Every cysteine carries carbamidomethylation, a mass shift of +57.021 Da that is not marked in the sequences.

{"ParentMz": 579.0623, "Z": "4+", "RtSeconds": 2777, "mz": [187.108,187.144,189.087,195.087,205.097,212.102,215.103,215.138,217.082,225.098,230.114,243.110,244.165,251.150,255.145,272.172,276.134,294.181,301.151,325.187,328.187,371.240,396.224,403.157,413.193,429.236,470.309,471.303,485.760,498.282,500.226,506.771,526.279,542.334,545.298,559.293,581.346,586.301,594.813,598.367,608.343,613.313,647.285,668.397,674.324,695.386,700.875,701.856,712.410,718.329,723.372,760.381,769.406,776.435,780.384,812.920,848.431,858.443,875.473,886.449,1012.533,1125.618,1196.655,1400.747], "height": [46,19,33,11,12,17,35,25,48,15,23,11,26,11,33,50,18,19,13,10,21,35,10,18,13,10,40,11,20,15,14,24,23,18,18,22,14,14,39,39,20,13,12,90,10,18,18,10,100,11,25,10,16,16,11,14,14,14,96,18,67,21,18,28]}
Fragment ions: 187.144 = internal TL-CO | 195.087 = internal HG | 205.097 = internal GF | 212.102 = internal GAT-H2O | 215.138 = internal TL | 225.098 = internal SH | 230.114 = internal GAT | 243.110 = internal NQ | 251.150 = internal IH | 255.145 = y2-NH3 | 272.172 = y2 | 276.134 = internal GFA | 371.240 = y3 | 413.193 = internal HGFA | 470.309 = y4 | 485.760 = b10++ | 506.771 = y8++ | 542.334 = b6 | 559.293 = b11++ | 581.346 = y5-NH3 | 586.301 = b12-NH3++ | 594.813 = b12++ | 598.367 = y5 | 695.386 = y6-NH3 | 700.875 = y12++ | 712.410 = y6 | 769.406 = y13++ | 776.435 = b8 | 812.920 = y14++ | 858.443 = b16++ | 875.473 = y7 | 886.449 = y15++ | 1012.533 = y8 | 1125.618 = y9 | 1196.655 = y10 | 1400.747 = y12
Candidate: KGATLAFSHGFAIHYNQVVPR (confidence 99%)
Modifications: none
Formula: C107H161N31O27
Monoisotopic mass: 2312.2178 Da
Precursor error: +1.0 ppm
Matched intensity: 62%
Cleavages seen: 14 of 20
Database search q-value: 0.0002
Residues the ladder does not order: K1-A6, P20-R21

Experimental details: Peptides were produced with trypsin as the protease. Mass spectrometer Q Exactive, fragmentation HCD.